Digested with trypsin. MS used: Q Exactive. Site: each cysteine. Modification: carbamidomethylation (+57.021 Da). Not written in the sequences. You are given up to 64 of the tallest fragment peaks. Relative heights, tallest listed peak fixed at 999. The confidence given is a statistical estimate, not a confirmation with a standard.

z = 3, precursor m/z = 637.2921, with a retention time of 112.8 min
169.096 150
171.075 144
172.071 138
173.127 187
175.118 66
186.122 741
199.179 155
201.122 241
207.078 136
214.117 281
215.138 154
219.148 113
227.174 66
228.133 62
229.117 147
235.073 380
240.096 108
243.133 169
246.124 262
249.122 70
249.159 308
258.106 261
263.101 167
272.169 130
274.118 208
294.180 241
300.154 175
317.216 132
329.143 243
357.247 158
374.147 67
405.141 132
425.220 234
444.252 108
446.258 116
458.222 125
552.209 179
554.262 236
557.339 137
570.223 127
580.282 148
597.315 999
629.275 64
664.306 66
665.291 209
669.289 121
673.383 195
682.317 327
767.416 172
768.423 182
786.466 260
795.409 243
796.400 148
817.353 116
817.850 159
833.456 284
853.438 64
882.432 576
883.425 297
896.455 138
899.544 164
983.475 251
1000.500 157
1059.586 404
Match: M[+15.9949]SSTFVGNSTSIQEMFK
Estimated probability: 99%
Molecular formula: C81H128N20O29S2; Share of listed intensity explained: 31%
Identified fragments: y7 (882.432), b2 (235.073), y5 (682.317), b3-CH4SO (258.106), y8 (983.475), y6 (795.409), y2 (294.180), y4 (554.262), y3 (425.220), y5-NH3 (665.291), b5-H2O (552.209), b2-CH4SO (171.075), a2 (207.078), b4-H2O (405.141), b5 (570.223), int(SIQE) (458.222), b6 (669.289), y5-H2O (664.306)